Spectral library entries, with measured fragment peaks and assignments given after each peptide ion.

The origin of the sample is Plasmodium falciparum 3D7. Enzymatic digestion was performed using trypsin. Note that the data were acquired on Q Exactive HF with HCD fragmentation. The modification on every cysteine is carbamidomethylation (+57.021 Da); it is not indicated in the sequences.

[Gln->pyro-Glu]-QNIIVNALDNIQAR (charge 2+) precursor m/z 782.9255
```
(110.0717, 10)
(112.0873, 8) "immonium R-NH3"
(120.0809, 92)
(129.1026, 9)
(133.0858, 48)
(136.0755, 7)
(144.0646, 7)
(147.1129, 7)
(158.0929, 8) "y1-NH3"
(159.0911, 12)
(161.0926, 16)
(169.0973, 19)
(175.1191, 32) "y1"
(177.1119, 15)
(185.1642, 13)
(186.0868, 10) "NA internal"
(191.1178, 10)
(199.1803, 7)
(201.0871, 7)
(214.1182, 8) "VN internal"
(219.1129, 15)
(219.9234, 93)
(226.0806, 14) "b2"
(246.1551, 17) "y2"
(261.1582, 7)
(270.1082, 7)
(270.1449, 8)
(285.1556, 9) "VNA internal"
(294.1443, 10)
(311.1712, 83) "a3"
(339.1656, 100) "b3"
(355.1962, 9)
(357.1891, 7) "y3-NH3"
(374.2145, 18) "y3"
(398.2392, 7) "IVNA internal"
(424.2514, 31) "a4"
(425.2657, 6)
(436.2021, 7)
(440.2145, 10)
(452.2515, 54) "b4"
(470.2220, 14)
(487.3012, 12) "y4"
(505.2447, 7)
(554.2969, 10)
(555.3134, 8)
(583.5204, 7)
(584.3076, 12) "y5-NH3"
(601.3422, 69) "y5"
(602.3321, 7)
(655.3433, 10)
(699.3364, 8) "y6-NH3"
(716.3691, 33) "y6"
(736.3954, 12) "b7"
(764.4316, 13)
(829.4508, 36) "y7"
(900.4846, 38) "y8"
(997.4952, 18) "y9-NH3"
(1014.5314, 94) "y9"
(1096.5735, 12) "y10-NH3"
(1113.5990, 61) "y10"
(1124.5569, 9)
(1226.6594, 9)
(1311.6809, 6)
(1520.8448, 7)
```
Chance of being right: 99%

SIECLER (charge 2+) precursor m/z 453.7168
```
(69.0706, 3)
(70.0658, 23)
(72.0814, 47)
(74.0607, 6)
(84.0451, 11) "immonium E-H2O"
(84.0814, 25)
(86.0970, 100) "immonium L/I"
(87.0558, 9)
(88.0398, 4)
(101.0715, 5)
(102.0555, 8) "immonium E"
(106.0655, 8)
(110.0716, 10)
(112.0874, 4) "immonium R-NH3"
(115.0872, 4)
(116.0709, 5)
(118.0656, 4)
(120.0811, 12)
(128.1072, 6)
(129.0664, 5)
(129.1024, 34)
(130.0865, 10)
(133.0440, 4) "immonium C(cam)"
(136.0758, 15)
(147.1127, 13)
(155.0818, 4)
(157.1337, 3)
(158.0927, 5) "y1-NH3"
(160.0428, 11)
(163.0867, 42)
(173.1286, 76) "a2"
(175.1193, 27) "y1"
(183.1490, 6)
(185.1651, 19)
(187.1080, 4)
(189.0689, 3)
(189.0874, 3)
(201.1232, 10) "b2"
(209.0923, 7)
(213.1600, 7)
(215.1394, 3)
(220.4951, 9)
(220.5217, 7)
(226.0822, 3)
(226.1189, 6)
(226.1545, 5)
(232.0747, 5)
(244.1656, 32)
(245.0590, 3)
(246.1283, 5)
(251.1503, 3)
(254.1495, 5)
(272.0698, 4)
(276.0989, 3)
(290.0810, 4)
(304.1625, 4) "y2"
(349.1833, 4)
(417.2507, 5) "y3"
(462.2685, 4)
(577.2751, 10) "y4"
(622.3005, 5)
(688.3085, 6) "y5-H2O"
(693.3349, 13)
(706.3199, 21) "y5"
```
Chance of being right: 90%

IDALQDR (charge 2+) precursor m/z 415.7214
```
(60.0564, 2)
(69.0707, 6)
(70.0659, 13)
(72.0816, 9)
(74.0609, 1)
(84.0452, 6) "immonium Q-NH3"
(84.0815, 15)
(86.0972, 100) "immonium L/I"
(87.0561, 2)
(88.0399, 2) "immonium D"
(101.0715, 8) "immonium Q"
(102.0555, 3)
(110.0719, 5)
(112.0874, 3) "immonium R-NH3"
(115.0871, 2)
(116.0712, 2)
(120.0813, 2)
(129.0659, 2)
(129.1028, 9)
(130.0870, 3)
(131.1182, 3)
(136.0760, 5)
(143.1185, 2)
(147.1132, 4)
(157.1339, 5) "AL-CO internal"
(158.0927, 5) "y1-NH3"
(159.0770, 2) "DA-CO internal"
(175.1194, 35) "y1"
(183.1133, 5)
(185.1291, 2) "AL internal"
(187.0723, 2) "DA internal"
(197.1289, 7)
(201.1236, 7) "a2"
(215.1399, 6)
(216.0984, 1) "QD-CO internal"
(220.7093, 7)
(223.1555, 2)
(225.1241, 2)
(229.1185, 10) "b2"
(233.1284, 1)
(238.1190, 2)
(242.1506, 4) "LQ internal"
(244.0929, 2) "QD internal"
(260.1973, 1)
(269.1256, 1)
(271.1770, 1)
(273.1194, 2) "y2-NH3"
(286.1501, 2)
(288.2037, 2)
(290.1466, 1) "y2"
(300.1573, 3) "b3"
(359.2395, 2)
(381.2239, 2)
(383.1662, 1)
(384.1525, 2)
(400.2361, 2)
(401.1784, 3) "y3-NH3"
(418.2054, 5) "y3"
(460.2898, 3)
(531.2902, 4) "y4"
(571.3221, 2)
(588.3472, 3)
(602.3268, 12) "y5"
(717.3546, 11) "y6"
```
Chance of being right: 99%

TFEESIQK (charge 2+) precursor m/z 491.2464
```
(70.0658, 45)
(72.0814, 29)
(74.0607, 24) "a1"
(84.0450, 35) "immonium E-H2O"
(84.0814, 39) "immonium K-NH3"
(86.0970, 85) "immonium L/I"
(87.0559, 6)
(88.0401, 7)
(95.0610, 8)
(101.0714, 36) "immonium Q"
(102.0553, 14) "immonium E"
(104.0533, 31)
(110.0716, 49)
(120.0811, 65) "immonium F"
(127.0327, 5)
(129.0660, 7)
(129.1024, 43) "y1-H2O"
(130.0863, 19) "y1-NH3"
(133.0609, 4)
(136.0759, 21)
(143.1181, 4)
(147.1130, 25) "y1"
(157.0973, 6)
(158.0942, 6)
(173.1279, 8)
(175.1196, 13)
(176.1077, 9)
(177.1028, 11)
(185.0926, 4)
(199.0715, 5)
(201.1235, 10)
(215.1393, 4)
(217.0822, 11)
(219.7580, 38)
(221.1287, 100) "a2"
(223.1554, 8)
(230.0779, 5)
(232.1415, 12)
(239.1500, 5)
(240.1341, 6)
(242.1503, 5)
(245.0773, 5)
(247.1080, 5)
(249.1236, 13) "b2"
(251.1508, 5)
(257.1609, 14) "y2-H2O"
(258.1447, 28) "y2-NH3"
(259.0923, 6)
(260.1951, 9)
(265.1185, 5)
(275.1718, 15) "y2"
(277.1180, 8)
(310.1038, 5)
(328.1155, 12) "EES-H2O internal"
(346.1249, 9) "EES internal"
(388.2552, 5) "y3"
(413.2036, 5)
(451.2289, 4)
(475.2858, 5) "y4"
(480.2200, 5)
(604.3282, 6) "y5"
(665.3282, 4)
(733.3748, 9) "y6"
(752.3551, 6)
```
Chance of being right: 99%